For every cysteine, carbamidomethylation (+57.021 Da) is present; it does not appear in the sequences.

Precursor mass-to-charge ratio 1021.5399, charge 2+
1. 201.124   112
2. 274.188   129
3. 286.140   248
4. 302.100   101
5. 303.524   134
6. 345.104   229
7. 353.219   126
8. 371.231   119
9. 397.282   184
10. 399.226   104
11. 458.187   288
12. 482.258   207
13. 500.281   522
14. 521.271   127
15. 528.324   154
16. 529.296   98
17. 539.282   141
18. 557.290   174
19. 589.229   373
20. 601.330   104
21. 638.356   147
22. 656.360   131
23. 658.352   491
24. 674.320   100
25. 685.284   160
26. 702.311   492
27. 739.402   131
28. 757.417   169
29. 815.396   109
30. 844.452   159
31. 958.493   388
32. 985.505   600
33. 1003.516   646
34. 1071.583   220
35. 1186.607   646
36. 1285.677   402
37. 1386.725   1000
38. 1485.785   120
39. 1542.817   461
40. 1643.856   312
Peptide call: EVGLTGVTVDINSVGTPEVR, very high
PTMs: none | Calculated mass: 2041.0691 Da | Share of listed intensity explained: 64% | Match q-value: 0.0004 | Order taken from the database: E1-G3, P17-E18, V19-R20
Ions assigned: 274.19 = y_2, 601.33 = y_5, 658.35 = y_6, 844.45 = y_8, 958.49 = y_9, 1071.58 = y_10, 1186.61 = y_11, 1386.73 = y_13, 1485.79 = y_14, 1643.86 = y_16, 286.14 = b_3, 399.23 = b_4, 500.28 = b_5, 557.29 = b_6, 656.36 = b_7, 757.42 = b_8, 1285.68 = b_13, 1542.82 = b_16, 482.26 = b_5-H2O, 539.28 = b_6-H2O, 638.36 = b_7-H2O, 739.40 = b_8-H2O, 201.12 = a_2, 371.23 = a_4, 529.30 = a_6

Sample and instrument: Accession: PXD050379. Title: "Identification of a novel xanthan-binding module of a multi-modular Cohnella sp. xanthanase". The sample originates from Cohnella sp. Digestion: trypsin. How were the spectra acquired? On Q Exactive HF, using HCD.